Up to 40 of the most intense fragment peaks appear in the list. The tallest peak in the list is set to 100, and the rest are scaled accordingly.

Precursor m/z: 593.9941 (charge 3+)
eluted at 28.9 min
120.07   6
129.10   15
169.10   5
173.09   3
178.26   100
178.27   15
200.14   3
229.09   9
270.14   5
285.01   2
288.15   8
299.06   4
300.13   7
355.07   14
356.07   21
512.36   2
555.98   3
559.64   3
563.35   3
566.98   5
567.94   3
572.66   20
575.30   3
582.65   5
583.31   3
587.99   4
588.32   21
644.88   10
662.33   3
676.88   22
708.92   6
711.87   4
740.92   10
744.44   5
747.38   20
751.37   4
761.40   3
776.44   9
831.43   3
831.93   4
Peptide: NNAKYAISM[+15.9949]ARKIGAR [very likely]
Modifications: oxidation on M9; Precursor mass error: +1.7 ppm; Explained intensity: 33%; Bond coverage: 5 of 15; Organism: Homo sapiens; Precursor neutral mass: 1778.960 Da; Order not shown by the fragments: Y5-A6, I7-R16
Peak annotations:
120.07   6 "unknown"
129.10   15 "unknown"
169.10   5 "unknown"
173.09   3 "unknown"
178.26   100 "unknown"
178.27   15 "unknown"
200.14   3 "unknown"
229.09   9 "b2"
270.14   5 "unknown"
285.01   2 "unknown"
288.15   8 "unknown"
299.06   4 "unknown"
300.13   7 "b3"
355.07   14 "unknown"
356.07   21 "unknown"
512.36   2 "unknown"
555.98   3 "y15+++"
559.64   3 "unknown"
563.35   3 "unknown"
566.98   5 "unknown"
567.94   3 "unknown"
572.66   20 "precursor-CH4SO+++"
575.30   3 "unknown"
582.65   5 "unknown"
583.31   3 "unknown"
587.99   4 "precursor-H2O+++"
588.32   21 "precursor-NH3+++"
644.88   10 "y12-CH4SO++"
662.33   3 "b6"
676.88   22 "y12++"
708.92   6 "y13-CH4SO++"
711.87   4 "unknown"
740.92   10 "y13++"
744.44   5 "y14-CH4SO++"
747.38   20 "unknown"
751.37   4 "unknown"
761.40   3 "unknown"
776.44   9 "y14++"
831.43   3 "unknown"
831.93   4 "unknown"

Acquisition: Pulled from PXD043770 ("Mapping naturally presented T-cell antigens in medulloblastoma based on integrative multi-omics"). Material from Homo sapiens was analysed. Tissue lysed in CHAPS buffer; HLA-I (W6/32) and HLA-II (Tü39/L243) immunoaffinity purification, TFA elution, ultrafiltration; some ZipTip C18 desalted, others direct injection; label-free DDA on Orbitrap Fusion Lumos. Recorded for this sample: material: brain tumor tissue; clinical group: medulloblastoma; extract: HLA class II immunoprecipitation (Tü39 and L243). Protease digestion: not performed. Setup: Orbitrap Fusion Lumos, HCD.